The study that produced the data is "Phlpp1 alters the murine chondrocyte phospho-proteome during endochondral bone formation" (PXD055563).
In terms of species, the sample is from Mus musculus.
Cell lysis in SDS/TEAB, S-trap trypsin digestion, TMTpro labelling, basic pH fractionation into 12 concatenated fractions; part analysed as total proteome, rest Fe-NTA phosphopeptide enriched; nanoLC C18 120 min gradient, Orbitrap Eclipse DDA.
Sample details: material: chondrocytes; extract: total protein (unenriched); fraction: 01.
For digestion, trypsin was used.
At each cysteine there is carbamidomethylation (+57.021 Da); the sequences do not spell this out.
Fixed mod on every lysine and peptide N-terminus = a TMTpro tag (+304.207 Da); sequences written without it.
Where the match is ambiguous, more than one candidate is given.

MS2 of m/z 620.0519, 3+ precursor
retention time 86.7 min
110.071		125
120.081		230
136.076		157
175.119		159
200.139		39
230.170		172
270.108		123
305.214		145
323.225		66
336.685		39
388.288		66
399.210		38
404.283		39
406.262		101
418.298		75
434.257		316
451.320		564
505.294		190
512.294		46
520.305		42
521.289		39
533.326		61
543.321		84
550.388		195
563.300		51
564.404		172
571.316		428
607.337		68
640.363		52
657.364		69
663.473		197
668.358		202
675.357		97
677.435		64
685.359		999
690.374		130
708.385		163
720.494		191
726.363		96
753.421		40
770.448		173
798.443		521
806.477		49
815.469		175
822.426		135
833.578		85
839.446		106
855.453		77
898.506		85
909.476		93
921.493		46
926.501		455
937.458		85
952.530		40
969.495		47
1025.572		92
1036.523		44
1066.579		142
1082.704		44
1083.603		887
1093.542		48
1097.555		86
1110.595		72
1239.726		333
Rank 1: EHNLQVLGLVK (confidence 99%)
Chemical formula: C72[13C]14H146N18[15N]4O22
Theoretical neutral mass: 1857.1333 Da
Share of listed intensity explained: 49%
Bonds covered: 10 of 10
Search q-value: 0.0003
Measured neutral mass: 1857.134 Da
Order not shown by the fragments: none
Marked peaks:
| m/z | ion |
|---|---|
| 110.071 | H immonium |
| 305.214 | cleaved tag |
| 406.262 | a1 |
| 434.257 | b1 |
| 451.320 | y1 |
| 543.321 | a2 |
| 550.388 | y2 |
| 571.316 | b2 |
| 657.364 | a3 |
| 663.473 | y3 |
| 685.359 | b3 |
| 720.494 | y4 |
| 770.448 | a4 |
| 798.443 | b4 |
| 833.578 | y5 |
| 898.506 | a5 |
| 909.476 | b5-17 |
| 926.501 | b5 |
| 1025.572 | b6 |